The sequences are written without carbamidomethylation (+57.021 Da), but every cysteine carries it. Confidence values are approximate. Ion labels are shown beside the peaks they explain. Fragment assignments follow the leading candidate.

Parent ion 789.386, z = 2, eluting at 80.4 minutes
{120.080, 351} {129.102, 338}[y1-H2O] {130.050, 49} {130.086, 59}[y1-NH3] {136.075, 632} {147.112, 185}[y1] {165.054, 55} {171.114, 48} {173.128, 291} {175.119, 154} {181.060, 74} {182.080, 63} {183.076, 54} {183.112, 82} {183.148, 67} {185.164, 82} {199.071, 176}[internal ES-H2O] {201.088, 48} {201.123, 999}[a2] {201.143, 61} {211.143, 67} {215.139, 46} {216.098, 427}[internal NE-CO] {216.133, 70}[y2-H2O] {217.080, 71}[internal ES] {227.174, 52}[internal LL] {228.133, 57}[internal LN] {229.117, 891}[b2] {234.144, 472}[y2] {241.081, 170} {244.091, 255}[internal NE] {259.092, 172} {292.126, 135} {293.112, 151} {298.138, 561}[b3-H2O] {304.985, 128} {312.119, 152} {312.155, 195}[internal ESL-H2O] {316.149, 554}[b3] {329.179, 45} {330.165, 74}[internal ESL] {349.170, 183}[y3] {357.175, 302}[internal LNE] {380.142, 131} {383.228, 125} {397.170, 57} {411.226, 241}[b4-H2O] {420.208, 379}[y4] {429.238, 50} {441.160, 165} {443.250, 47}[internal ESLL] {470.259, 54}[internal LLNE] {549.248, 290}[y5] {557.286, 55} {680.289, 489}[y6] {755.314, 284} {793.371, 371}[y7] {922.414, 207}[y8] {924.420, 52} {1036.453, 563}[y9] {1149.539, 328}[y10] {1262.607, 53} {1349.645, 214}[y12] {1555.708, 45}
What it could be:
#1 VESLLNEIMEADSK, 99%
PTMs: none | Backbone bonds with an ion: 12 of 13 | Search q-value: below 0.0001

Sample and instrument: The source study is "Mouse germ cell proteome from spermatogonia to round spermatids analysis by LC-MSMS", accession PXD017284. The analysed material came from Mus musculus. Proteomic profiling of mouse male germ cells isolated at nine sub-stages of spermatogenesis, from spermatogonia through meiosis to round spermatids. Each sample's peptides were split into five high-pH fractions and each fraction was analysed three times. The sample: material: male germ cells; fraction: fraction 1. Enzyme used for proteolysis: trypsin. How were the spectra acquired? On Q Exactive HF, using HCD.